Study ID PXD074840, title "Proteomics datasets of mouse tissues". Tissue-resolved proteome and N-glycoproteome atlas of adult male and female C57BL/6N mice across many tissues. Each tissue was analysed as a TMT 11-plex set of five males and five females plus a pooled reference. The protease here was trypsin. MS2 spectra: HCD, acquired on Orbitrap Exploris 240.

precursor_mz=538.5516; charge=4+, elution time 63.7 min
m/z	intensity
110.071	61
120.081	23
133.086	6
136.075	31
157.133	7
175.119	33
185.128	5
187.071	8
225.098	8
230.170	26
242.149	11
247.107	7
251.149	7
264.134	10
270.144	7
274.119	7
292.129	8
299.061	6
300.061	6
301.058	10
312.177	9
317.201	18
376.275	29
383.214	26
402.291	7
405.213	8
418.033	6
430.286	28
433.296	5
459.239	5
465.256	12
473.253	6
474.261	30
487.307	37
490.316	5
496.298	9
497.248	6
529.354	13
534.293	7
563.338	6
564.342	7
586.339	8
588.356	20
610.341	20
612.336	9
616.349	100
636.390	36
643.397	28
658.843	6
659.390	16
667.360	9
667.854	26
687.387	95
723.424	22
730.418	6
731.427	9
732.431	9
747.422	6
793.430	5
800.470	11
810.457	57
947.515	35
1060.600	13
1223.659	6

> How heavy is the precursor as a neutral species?
2150.177 Da [(m/z − 1.00728) × 4].

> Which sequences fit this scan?
[TMT6plex]-SIGEAIQYLHSINIAHR
Reliability: 99%

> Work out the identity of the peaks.
- imm(H), 110.071
- imm(Y), 136.075
- internal AI-CO, 157.133
- y1, 175.119
- internal AI, 185.128
- internal GE, 187.071
- internal HS, 225.098
- tag ion, 230.170
- internal IQ, 242.149
- internal LH, 251.149
- internal QY-CO, 264.134
- internal QY, 292.129
- y2, 312.177
- b1, 317.201
- y3, 383.214
- a2, 402.291
- internal IQY, 405.213
- b2, 430.286
- y8-H2O++, 465.256
- y8++, 474.261
- b3, 487.307
- y4, 496.298
- p-NH3++++, 534.293
- a4, 588.356
- y5, 610.341
- y10++, 612.336
- b4, 616.349
- a5, 659.390
- y11-H2O++, 667.360
- y11-NH3++, 667.854
- b5, 687.387
- y6, 723.424
- y7-NH3, 793.430
- b6, 800.470
- y7, 810.457
- y8, 947.515
- y9, 1060.600
- y10, 1223.659

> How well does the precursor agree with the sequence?
The error is -1.2 ppm, given a calculated m/z of 538.5523.

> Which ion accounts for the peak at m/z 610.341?
m/z 610.341 is identified as y5, representing the last 5 residues (NIAHR), charge 1+.

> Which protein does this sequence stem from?
MAP kinase-activated protein kinase 2 (Mapkapk2, P49138), residues 155 to 171.

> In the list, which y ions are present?
y1, y2, y3, y4, y5, y6, y7, y8, y9 and y10.